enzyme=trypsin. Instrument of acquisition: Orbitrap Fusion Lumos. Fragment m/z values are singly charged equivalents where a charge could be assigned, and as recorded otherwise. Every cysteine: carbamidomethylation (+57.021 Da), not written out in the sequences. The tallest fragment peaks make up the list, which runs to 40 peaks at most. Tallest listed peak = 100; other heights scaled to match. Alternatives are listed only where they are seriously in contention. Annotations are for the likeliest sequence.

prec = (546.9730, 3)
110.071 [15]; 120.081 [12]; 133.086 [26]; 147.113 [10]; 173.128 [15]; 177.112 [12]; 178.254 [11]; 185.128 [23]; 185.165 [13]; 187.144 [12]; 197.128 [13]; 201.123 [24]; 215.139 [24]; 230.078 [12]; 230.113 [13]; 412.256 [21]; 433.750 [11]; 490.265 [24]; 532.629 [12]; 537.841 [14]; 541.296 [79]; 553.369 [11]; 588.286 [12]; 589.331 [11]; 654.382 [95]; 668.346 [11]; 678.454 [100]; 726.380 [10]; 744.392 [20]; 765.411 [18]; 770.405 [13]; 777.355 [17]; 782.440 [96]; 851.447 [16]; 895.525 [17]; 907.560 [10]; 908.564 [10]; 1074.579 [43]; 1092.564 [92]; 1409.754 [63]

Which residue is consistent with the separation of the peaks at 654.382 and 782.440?
The spacing comes out at 128.058. That corresponds to glutamine (Q), residue mass 128.059.

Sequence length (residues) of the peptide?
The peptide is 14 residues long.

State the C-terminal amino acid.
Arginine, R.

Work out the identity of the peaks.
173.128 = int TV-CO, 185.128 = y(1), 187.144 = a(2), 197.128 = b(2)-H2O, 201.123 = int TV, 215.139 = b(2), 412.256 = y(3), 541.296 = y(4), 654.382 = y(5), 726.380 = b(7)-H2O, 744.392 = b(7), 765.411 = y(6)-NH3, 782.440 = y(6), 895.525 = y(7)

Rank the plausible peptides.
LTVTSQNLQLENLR[Label:13C(6)15N(4)]
Posterior probability: 0.99

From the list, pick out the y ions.
y1, y3, y4, y5, y6 and y7.

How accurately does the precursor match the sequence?
-0.3 ppm, based on a calculated m/z of 546.9731.

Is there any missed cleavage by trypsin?
Count: 0.

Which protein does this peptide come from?
HLA class II histocompatibility antigen gamma chain (CD74, P04233), residues 81 to 94.